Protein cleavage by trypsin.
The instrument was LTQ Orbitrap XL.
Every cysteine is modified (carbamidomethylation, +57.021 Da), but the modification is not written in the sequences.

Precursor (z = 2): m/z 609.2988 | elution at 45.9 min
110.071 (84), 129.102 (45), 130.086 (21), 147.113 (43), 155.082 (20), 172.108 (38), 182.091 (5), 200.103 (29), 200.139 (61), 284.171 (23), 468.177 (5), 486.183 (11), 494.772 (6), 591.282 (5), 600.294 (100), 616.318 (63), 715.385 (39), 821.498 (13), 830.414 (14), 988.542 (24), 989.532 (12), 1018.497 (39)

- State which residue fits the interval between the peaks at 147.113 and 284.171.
  The step is 137.058; histidine (H) has residue mass 137.059 and matches it.

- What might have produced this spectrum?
  QASTDVGQFHK
Conf.: secure

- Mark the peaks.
  - 110.071: imm(H)
- 129.102: y1-H2O
- 130.086: y1-NH3
- 147.113: y1
- 172.108: a2
- 182.091: b2-H2O
- 200.103: b2
- 284.171: y2
- 486.183: b5-NH3
- 600.294: parent-H2O(2+)
- 616.318: y5
- 715.385: y6
- 830.414: y7
- 1018.497: y9

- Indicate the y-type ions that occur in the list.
  y1, y2, y5, y6, y7 and y9.

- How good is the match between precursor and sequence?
  Using the theoretical m/z of 609.2991, one obtains an error of -0.5 ppm.

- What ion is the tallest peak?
  mz=600.294; ion=parent-H2O(2+); description=the whole peptide after loss of water

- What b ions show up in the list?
  b2.